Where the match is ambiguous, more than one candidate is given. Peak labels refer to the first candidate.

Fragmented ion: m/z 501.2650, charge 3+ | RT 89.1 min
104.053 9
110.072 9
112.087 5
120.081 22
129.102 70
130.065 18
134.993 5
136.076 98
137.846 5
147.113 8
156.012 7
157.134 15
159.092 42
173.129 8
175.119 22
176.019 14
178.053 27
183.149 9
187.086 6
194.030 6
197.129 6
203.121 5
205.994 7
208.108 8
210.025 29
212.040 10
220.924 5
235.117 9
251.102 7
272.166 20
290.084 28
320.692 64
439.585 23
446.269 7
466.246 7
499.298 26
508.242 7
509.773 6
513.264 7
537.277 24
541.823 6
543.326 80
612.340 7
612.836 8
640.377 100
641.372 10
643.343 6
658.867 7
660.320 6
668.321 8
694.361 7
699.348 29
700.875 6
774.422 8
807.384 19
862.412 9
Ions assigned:
- imm. R-NH3, 112.087
- imm. Y, 136.076
- imm. W, 159.092
- y1+, 175.119
- y5++, 272.166
- y6++, 320.692
- y4+, 446.269
- b5+, 513.264
- y5+, 543.326
- y6+, 640.377
- b6+, 699.348
- y12++, 700.875
- b7+, 862.412
Candidate: TKDPAWYPPASIR (confident)
Calculated mass: 1500.7725 Da; Share of listed intensity explained: 48%; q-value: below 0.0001; Organism: Pseudomonas aeruginosa; Residues whose order the peaks leave open: K2-A5, A10-I12

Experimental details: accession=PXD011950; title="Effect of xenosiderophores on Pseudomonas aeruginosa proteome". The sample was sourced from Pseudomonas aeruginosa PAO1. Recorded for this sample: strain: PAO1; material: cell lysate; medium: iron-starvation medium. Proteolysis: trypsin. The experiment used Q Exactive as its mass spectrometer.